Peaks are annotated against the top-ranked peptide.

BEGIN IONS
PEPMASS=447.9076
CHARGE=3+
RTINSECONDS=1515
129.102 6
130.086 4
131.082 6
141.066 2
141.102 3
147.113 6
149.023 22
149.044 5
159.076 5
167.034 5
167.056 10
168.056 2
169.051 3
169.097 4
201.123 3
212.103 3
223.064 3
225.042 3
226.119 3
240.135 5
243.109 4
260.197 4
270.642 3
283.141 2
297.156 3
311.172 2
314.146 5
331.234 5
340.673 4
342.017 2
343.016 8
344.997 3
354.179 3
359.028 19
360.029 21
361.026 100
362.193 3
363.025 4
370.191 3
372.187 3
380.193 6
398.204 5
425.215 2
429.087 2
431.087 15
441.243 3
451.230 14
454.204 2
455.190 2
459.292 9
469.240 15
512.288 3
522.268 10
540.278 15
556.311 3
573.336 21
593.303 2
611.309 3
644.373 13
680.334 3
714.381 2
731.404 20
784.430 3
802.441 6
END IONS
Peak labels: y1 +K (147.113); y2 +I (260.197); y3 +A (331.234); y5 +GA (459.292); y6 +N (573.336); y7 +A (644.373); y8 +S (731.404); y9 +A (802.441); b2 +PA (169.097); b3 +A (240.135); b4 +G (297.156); b5 +T (398.204); b6 +A (469.240); b7 +A (540.278); b8 +A (611.309); y1-H2O (129.102); y1-NH3 (130.086); y6-NH3 (556.311); y8-NH3 (714.381); y9-H2O (784.430); b5-H2O (380.193); b6-H2O (451.230); b7-H2O (522.268); b8-H2O (593.303); b9-H2O (680.334); a2 (141.102); a6 (441.243); internal-ANG (243.109); internal-ANGA (314.146)
Best candidate: PAAGTAAASANGAAIK
How sure: 0.99
Modifications: none
Formula: C56H96N18O20
Calculated mass: 1340.7048 Da
Precursor mass error: -2.9 ppm
Share of listed intensity explained: 41%
From protein: Cyclin-dependent kinase inhibitor 1C (CDKN1C, P49918)
Position in protein: 250-265
Species: Homo sapiens

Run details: The sample comes from Homo sapiens. Digestion enzyme: trypsin. Precursor fragmentation: HCD.